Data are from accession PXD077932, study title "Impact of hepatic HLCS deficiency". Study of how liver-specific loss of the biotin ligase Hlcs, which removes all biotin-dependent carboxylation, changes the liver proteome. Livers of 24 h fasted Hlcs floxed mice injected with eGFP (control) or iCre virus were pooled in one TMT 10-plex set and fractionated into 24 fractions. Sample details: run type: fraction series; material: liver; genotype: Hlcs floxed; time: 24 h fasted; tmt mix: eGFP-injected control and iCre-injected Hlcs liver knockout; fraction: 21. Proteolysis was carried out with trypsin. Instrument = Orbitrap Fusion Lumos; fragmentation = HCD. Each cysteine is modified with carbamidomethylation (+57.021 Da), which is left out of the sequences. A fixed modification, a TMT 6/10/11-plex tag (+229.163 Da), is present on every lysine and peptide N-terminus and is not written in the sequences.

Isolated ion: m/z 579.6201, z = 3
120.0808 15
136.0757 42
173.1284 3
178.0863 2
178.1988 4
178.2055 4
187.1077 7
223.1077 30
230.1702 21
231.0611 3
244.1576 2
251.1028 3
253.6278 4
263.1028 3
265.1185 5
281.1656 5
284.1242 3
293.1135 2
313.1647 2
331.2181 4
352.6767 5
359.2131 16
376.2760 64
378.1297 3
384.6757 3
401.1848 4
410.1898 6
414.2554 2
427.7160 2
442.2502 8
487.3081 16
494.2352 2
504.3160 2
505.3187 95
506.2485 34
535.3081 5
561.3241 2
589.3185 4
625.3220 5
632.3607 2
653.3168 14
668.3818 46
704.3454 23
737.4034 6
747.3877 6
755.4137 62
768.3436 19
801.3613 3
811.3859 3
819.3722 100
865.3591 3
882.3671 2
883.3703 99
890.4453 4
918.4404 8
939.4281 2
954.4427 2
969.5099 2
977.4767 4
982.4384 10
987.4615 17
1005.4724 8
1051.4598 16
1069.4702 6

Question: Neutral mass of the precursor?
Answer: Evaluating 3 × (m/z − 1.00728) gives 1735.838 Da.

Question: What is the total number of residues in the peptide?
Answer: Its length is 10 residues.

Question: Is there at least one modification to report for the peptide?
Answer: Yes, namely oxidation on M2.

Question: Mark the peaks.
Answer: 376.28 y1, 505.32 y2, 668.38 y3, 755.41 y4, 969.51 y6, 359.21 b1, 506.25 b2, 653.32 b3, 768.34 b4, 883.37 b5, 982.44 b6, 1069.47 b7, 487.31 y2-H2O, 244.16 y2-H2O++, 737.40 y4-H2O, 442.25 b2-CH4SO, 589.32 b3-CH4SO, 704.35 b4-CH4SO, 819.37 b5-CH4SO, 865.36 b5-H2O, 918.44 b6-CH4SO, 1005.47 b7-CH4SO, 1051.46 b7-H2O, 331.22 a1, 625.32 a3, 954.44 a6, 187.11 int. VS, 223.11 int. SY-CO, 231.06 int. DD, 251.10 int. SY, 263.10 int. FD, 265.12 int. YE-CO, 293.11 int. YE, 378.13 int. FDD, 120.08 imm. F, 136.08 imm. Y, 230.17 cleaved tag

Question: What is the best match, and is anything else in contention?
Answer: EM(ox)FDDVSYEK
Est. probability: 99%

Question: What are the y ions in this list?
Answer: y1, y2, y3, y4 and y6.

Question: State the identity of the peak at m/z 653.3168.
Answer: The peak at m/z 653.3168 is b3: the first 3 residues (EMF), charge 1+.

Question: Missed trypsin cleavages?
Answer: There are none.

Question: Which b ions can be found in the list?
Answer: b1, b2, b3, b4, b5, b6 and b7.